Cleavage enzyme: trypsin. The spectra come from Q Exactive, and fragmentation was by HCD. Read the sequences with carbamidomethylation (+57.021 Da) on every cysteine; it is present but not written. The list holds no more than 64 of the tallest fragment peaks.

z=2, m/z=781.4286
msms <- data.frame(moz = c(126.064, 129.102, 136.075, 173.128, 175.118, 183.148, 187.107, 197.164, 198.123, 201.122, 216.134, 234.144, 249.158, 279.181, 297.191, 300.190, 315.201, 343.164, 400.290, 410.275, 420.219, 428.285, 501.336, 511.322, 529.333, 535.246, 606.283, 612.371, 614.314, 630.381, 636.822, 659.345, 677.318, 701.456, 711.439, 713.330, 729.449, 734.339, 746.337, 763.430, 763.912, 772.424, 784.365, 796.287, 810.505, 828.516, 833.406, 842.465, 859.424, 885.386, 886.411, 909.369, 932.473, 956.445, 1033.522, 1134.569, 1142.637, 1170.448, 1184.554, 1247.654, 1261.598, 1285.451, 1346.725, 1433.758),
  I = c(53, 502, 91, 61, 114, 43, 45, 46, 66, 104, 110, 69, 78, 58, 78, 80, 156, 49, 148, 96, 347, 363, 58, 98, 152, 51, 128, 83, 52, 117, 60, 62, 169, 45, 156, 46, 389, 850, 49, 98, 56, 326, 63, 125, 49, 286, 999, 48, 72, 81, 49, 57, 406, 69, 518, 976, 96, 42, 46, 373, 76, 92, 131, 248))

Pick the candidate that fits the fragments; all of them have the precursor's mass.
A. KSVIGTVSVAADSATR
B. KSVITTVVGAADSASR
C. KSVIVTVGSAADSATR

B, peptide KSVITTVVGAADSASR. b and y ions matched to peaks: 8 for A, 21 for B and 8 for C.

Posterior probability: 99%
Explained peaks:
m/z 173.128: int. TV-CO
m/z 175.118: y1+
m/z 187.107: int. SV
m/z 198.123: b2-H2O+
m/z 201.122: int. TV
m/z 216.134: b2+
m/z 297.191: b3-H2O+
m/z 300.190: int. SVI
m/z 315.201: b3+
m/z 400.290: a4+
m/z 410.275: b4-H2O+
m/z 420.219: y4+
m/z 428.285: b4+
m/z 501.336: a5+
m/z 511.322: b5-H2O+
m/z 529.333: b5+
m/z 535.246: y5+
m/z 606.283: y6+
m/z 612.371: b6-H2O+
m/z 630.381: b6+
m/z 677.318: y7+
m/z 701.456: a7+
m/z 711.439: b7-H2O+
m/z 729.449: b7+
m/z 734.339: y8+
m/z 772.424: prec-H2O++
m/z 810.505: b8-H2O+
m/z 828.516: b8+
m/z 833.406: y9+
m/z 932.473: y10+
m/z 1033.522: y11+
m/z 1134.569: y12+
m/z 1142.637: b12+
m/z 1247.654: y13+
m/z 1346.725: y14+
m/z 1433.758: y15+